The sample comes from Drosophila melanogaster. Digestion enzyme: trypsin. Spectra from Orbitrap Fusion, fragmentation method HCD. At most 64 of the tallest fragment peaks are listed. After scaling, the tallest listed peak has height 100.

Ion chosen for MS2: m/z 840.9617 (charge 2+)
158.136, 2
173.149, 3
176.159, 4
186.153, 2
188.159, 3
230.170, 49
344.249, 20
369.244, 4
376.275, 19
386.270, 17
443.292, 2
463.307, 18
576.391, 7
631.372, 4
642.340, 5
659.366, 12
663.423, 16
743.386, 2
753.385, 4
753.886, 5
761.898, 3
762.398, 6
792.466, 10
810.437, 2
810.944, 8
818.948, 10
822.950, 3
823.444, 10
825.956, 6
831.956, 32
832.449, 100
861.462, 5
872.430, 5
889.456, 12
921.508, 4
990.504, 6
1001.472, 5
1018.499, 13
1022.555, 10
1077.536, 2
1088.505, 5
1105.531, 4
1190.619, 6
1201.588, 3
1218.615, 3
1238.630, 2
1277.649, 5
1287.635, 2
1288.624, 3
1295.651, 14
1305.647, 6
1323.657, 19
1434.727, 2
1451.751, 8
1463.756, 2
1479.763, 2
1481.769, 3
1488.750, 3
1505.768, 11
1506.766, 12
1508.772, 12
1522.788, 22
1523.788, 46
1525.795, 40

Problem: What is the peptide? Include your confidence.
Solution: [TMT6plex]-RGSETEESLSK[TMT6plex] [confident]

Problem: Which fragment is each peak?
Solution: 230.170 cleaved tag, 376.275 y1, 386.270 b1, 443.292 b2, 463.307 y2, 576.391 y3, 631.372 a4, 642.340 b4-NH3, 659.366 b4, 663.423 y4, 743.386 b5-NH3, 792.466 y5, 831.956 precursor-H2O++, 832.449 precursor-NH3++, 861.462 a6, 872.430 b6-NH3, 889.456 b6, 921.508 y6, 990.504 a7, 1001.472 b7-NH3, 1018.499 b7, 1022.555 y7, 1077.536 a8, 1088.505 b8-NH3, 1105.531 b8, 1190.619 a9, 1201.588 b9-NH3, 1218.615 b9, 1238.630 y9, 1277.649 y10-H2O, 1287.635 b10-H2O, 1288.624 b10-NH3, 1295.651 y10, 1305.647 b10

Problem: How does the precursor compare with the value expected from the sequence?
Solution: From the calculated m/z, 840.9621, an error of -0.4 ppm follows.

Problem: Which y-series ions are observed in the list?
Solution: y1, y2, y3, y4, y5, y6, y7, y9 and y10.